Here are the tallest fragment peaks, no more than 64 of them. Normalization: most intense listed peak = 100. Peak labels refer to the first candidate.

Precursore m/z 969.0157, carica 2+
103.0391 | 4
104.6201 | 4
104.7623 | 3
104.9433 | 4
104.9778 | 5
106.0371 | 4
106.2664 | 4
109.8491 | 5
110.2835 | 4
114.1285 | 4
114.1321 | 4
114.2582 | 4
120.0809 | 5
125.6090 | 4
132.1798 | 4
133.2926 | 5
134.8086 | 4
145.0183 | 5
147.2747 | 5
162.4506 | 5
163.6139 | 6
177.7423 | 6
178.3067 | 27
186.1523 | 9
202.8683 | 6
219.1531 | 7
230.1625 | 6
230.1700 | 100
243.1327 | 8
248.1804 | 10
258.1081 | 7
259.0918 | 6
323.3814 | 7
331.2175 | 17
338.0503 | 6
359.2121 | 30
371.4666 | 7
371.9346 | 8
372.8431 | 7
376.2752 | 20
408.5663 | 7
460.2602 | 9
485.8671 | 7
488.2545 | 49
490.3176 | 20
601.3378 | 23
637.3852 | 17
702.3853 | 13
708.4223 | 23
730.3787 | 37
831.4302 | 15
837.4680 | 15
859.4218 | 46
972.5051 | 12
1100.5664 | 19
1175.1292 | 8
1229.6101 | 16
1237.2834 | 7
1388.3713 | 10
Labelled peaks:
376.2752 y(1) +K(tmt)
490.3176 y(2) +N
637.3852 y(3) +F
708.4223 y(4) +A
837.4680 y(5) +E
359.2121 b(1) +(tmt)-E
488.2545 b(2) +E
601.3378 b(3) +L
730.3787 b(4) +E
859.4218 b(5) +E
972.5051 b(6) +L
1100.5664 b(7) +Q
1229.6101 b(8) +E
331.2175 a(1)
460.2602 a(2)
702.3853 a(4)
831.4302 a(5)
243.1327 int(EL)
258.1081 int(QE)
259.0918 int(EE)
120.0809 F immonium
230.1700 cleaved tag
Assignment: (tmt)-EELEELQEAFNK(tmt) 0.99
Formula: C80[13C]8H139N17[15N]2O29
Monoisotopic mass: 1936.0195 Da
Precursor mass error: -1.4 ppm
Matched intensity: 68%
Backbone bonds with an ion: 11 of 11
Protein match: Plastin-1 (Pls1, Q3V0K9)
Protein positions: 11-22
Protein's organism: Mus musculus
Precursor neutral mass: 1936.017 Da

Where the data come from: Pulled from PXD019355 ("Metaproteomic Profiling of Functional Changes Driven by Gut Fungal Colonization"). In terms of species, the sample is from Mus musculus. Conditions of this sample: material: jejunal tissue. For digestion, trypsin was used. The fragmentation method was HCD, and the measurements were made on Orbitrap Fusion Lumos.